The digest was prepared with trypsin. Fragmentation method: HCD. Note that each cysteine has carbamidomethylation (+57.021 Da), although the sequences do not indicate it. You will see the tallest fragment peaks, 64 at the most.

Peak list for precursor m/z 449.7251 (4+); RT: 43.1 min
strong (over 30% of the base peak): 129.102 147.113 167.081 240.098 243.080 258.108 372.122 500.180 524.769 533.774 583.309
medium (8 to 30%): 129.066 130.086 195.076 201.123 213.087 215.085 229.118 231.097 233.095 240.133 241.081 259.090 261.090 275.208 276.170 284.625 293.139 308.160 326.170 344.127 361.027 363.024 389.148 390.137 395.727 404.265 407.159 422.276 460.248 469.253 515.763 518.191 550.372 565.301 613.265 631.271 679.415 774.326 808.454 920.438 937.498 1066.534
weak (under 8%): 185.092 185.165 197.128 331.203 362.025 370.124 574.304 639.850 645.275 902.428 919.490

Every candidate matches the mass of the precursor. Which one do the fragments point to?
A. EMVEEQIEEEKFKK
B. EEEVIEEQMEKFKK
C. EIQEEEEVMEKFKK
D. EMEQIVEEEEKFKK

Option: D; peptide: EMEQIVEEEEKFKK.

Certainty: 99%
Peak identities:
129.102	y1-H2O
130.086	y1-NH3
147.113	y1
201.123	int VE-CO
229.118	int VE
231.097	int EE-CO
233.095	a2
240.098	int EQ-H2O
241.081	int EE-H2O
243.080	b2-H2O
258.108	int EQ
259.090	int EE
261.090	b2
275.208	y2
276.170	int KF
331.203	y5-H2O 2+
372.122	b3-H2O
389.148	int MEQ
395.727	y6-H2O 2+
404.265	y3-H2O
422.276	y3
460.248	y7-H2O 2+
469.253	y7 2+
500.180	b4-H2O
518.191	b4
524.769	y8-H2O 2+
533.774	y8 2+
550.372	y4
574.304	y9-H2O 2+
583.309	y9 2+
613.265	b5-H2O
631.271	b5
639.850	y10 2+
679.415	y5
808.454	y6
919.490	y7-H2O
937.498	y7
1066.534	y8